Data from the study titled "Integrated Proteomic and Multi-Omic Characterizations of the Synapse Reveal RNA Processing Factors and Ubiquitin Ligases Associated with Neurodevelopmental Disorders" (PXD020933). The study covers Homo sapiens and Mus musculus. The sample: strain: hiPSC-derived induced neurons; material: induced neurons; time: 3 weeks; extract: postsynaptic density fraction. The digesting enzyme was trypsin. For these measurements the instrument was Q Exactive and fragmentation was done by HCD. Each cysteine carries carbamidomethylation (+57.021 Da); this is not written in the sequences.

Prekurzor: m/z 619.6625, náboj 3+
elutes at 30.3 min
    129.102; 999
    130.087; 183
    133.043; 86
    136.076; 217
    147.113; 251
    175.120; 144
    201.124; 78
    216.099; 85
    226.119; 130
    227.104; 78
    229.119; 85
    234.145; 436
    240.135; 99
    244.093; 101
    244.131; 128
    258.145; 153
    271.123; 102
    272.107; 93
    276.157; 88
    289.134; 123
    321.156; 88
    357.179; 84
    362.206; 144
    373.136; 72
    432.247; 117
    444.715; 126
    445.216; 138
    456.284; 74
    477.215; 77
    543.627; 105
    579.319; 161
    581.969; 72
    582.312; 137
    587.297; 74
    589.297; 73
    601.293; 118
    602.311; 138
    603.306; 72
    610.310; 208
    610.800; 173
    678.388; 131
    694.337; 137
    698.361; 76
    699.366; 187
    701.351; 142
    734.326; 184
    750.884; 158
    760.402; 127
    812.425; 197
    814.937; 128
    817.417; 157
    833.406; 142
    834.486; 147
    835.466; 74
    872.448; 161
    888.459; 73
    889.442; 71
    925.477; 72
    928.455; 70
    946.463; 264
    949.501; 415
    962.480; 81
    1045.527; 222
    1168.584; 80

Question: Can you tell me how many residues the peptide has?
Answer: 16 amino acid residues.

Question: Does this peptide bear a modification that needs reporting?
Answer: No.

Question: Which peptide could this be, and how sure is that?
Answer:
- IDKVNEIVETNRPDSK	0.99

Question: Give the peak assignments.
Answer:
mz,ion
147.113,y1
234.145,y2
817.417,y7
946.463,y8
1045.527,y9
701.351,y12²⁺
750.884,y13²⁺
814.937,y14²⁺
543.627,y14³⁺
872.448,y15²⁺
581.969,y15³⁺
229.119,b2
456.284,b4
699.366,b6
812.425,b14²⁺
129.102,y1-H2O
130.087,y1-NH3
698.361,y6-H2O
928.455,y8-H2O
201.124,a2
357.179,internal-NEI